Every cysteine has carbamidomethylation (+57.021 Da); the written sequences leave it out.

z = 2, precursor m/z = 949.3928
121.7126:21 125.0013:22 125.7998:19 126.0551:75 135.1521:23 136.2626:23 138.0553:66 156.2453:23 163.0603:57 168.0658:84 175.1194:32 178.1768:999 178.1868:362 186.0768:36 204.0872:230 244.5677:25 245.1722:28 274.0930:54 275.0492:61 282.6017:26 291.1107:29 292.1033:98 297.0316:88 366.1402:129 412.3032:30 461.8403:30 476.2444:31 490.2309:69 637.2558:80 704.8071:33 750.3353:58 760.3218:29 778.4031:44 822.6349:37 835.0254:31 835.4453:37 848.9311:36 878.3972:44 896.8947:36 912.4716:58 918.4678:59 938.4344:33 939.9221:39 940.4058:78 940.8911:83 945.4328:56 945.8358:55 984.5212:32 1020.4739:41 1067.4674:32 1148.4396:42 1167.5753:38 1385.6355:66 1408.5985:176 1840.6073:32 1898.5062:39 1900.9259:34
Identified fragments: y1 175.1194, y5 637.2558, y6 750.3353, y7 878.3972, y9 1020.4739, b12 1148.4396
Peptide: SGEEEDSGSAAQLGMCNR
How sure: good
Also possible: nothing close
Mods: only the fixed ones; Chemical formula: C71H116N24O33S2; Error: +7.0 ppm; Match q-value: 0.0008; Protein match: Huntingtin (Htt, P42859); Position in protein: 1853-1870

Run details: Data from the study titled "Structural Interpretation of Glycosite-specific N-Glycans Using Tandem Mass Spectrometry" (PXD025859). Recorded for this sample: organism: Mus musculus; material: brain; treatment: fucosidase. Digestion protease: trypsin. Setup: Orbitrap Fusion Lumos, HCD.